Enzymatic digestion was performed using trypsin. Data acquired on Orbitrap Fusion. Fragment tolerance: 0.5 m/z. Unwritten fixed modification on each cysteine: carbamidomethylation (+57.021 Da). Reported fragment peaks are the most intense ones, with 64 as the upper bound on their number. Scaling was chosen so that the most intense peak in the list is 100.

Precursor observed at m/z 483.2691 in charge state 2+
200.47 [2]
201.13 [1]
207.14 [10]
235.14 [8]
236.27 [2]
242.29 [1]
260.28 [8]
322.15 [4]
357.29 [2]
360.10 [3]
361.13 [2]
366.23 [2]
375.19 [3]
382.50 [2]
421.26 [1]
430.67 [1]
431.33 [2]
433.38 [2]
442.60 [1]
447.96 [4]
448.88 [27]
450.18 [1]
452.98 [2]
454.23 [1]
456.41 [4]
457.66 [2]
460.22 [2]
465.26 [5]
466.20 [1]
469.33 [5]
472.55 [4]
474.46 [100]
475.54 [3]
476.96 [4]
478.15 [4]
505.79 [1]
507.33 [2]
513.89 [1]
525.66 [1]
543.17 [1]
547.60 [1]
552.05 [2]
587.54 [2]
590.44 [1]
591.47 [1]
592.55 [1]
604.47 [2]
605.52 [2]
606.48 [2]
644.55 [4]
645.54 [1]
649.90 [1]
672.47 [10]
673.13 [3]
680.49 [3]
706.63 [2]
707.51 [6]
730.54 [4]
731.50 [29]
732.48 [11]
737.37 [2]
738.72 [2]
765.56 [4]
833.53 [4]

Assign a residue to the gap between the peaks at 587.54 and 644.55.
The interval measures 57.01 and matches glycine (G), residue mass 57.02.

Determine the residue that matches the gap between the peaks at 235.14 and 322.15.
Gap 87.01: serine (S), residue mass 87.03.

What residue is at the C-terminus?
Residue: lysine (K).

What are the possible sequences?
  AYSGVIDLK	99%

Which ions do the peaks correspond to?
a2	207.14
b2	235.14
y2	260.28
b3	322.15
y3	375.19
y8²⁺	447.96
b5-H2O	460.22
precursor-H2O²⁺	474.46
b5	478.15
y5	587.54
y6	644.55
y6 13C	645.54
y7	731.50
y7 13C	732.48

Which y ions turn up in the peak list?
y2, y3, y5, y6, y7 and y8.

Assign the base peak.
The peak at m/z 474.46 belongs to precursor-H2O²⁺, i.e. the whole peptide after loss of water.

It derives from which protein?
DUF881 domain-containing protein (B2M23_19250, A0AAC9W4W1), residues 218 to 226.